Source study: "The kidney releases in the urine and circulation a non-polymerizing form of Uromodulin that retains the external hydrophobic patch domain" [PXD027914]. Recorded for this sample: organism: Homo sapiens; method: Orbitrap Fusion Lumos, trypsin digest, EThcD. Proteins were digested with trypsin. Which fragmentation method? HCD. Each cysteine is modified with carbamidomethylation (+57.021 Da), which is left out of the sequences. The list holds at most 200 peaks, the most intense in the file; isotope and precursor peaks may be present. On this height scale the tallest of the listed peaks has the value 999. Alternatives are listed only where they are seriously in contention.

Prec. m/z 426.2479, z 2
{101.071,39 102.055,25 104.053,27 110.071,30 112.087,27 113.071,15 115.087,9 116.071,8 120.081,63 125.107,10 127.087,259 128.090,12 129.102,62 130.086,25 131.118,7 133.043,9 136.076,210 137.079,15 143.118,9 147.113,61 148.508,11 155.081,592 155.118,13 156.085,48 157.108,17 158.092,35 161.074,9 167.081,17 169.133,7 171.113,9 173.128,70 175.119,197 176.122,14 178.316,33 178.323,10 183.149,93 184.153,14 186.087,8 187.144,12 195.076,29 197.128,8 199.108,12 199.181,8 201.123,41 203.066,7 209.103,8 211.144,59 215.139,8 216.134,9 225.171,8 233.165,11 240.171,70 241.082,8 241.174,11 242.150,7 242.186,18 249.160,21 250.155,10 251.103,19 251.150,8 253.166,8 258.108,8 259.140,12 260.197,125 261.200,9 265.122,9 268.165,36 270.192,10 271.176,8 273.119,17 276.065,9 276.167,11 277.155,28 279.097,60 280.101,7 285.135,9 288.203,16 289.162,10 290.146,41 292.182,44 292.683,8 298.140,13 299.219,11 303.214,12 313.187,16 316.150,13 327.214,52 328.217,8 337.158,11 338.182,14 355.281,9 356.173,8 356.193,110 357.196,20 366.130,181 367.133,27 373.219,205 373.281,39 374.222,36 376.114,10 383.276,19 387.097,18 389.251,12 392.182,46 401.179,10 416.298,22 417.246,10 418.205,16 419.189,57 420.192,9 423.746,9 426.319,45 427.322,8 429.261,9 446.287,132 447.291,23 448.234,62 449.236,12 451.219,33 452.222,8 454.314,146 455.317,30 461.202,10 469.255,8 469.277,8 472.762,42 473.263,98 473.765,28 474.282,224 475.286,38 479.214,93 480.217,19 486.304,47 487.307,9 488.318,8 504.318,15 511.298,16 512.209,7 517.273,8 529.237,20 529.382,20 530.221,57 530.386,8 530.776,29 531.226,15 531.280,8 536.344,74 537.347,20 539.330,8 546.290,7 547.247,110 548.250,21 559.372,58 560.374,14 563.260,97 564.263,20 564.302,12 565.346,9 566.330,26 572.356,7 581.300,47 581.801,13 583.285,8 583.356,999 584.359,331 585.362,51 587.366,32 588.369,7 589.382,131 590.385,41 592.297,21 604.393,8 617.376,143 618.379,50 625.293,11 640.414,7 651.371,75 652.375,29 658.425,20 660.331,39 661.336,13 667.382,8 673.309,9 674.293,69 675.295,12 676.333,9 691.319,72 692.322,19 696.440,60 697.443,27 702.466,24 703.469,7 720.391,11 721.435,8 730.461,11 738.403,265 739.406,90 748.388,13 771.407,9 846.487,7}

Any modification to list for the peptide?
None.

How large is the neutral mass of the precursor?
Neutral mass: 850.481 Da; formula: (m/z − 1.00728) × 2.

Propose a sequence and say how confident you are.
LSDYLLK [very high, 99%]

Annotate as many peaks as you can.
129.102 y1-H2O, 130.086 y1-NH3, 136.076 immonium Y, 137.079 immonium Y 13C, 147.113 y1, 173.128 a2, 201.123 b2, 242.186 y2-H2O, 260.197 y2, 261.200 y2 13C, 298.140 b3-H2O, 316.150 b3, 373.281 y3, 417.246 p-H2O²⁺, 451.219 a4, 452.222 a4 13C, 461.202 b4-H2O, 479.214 b4, 480.217 b4 13C, 536.344 y4, 537.347 y4 13C, 564.302 a5, 592.297 b5, 651.371 y5, 652.375 y5 13C, 720.391 y6-H2O, 738.403 y6, 739.406 y6 13C
Likely interfering peptide: GPIPLPTR/2 at m/z 425.76, with 155.081 b2, 175.119 y1, 268.165 b3, 276.167 y2, 373.219 y3, 486.304 y4, 583.356 y5, 696.440 y6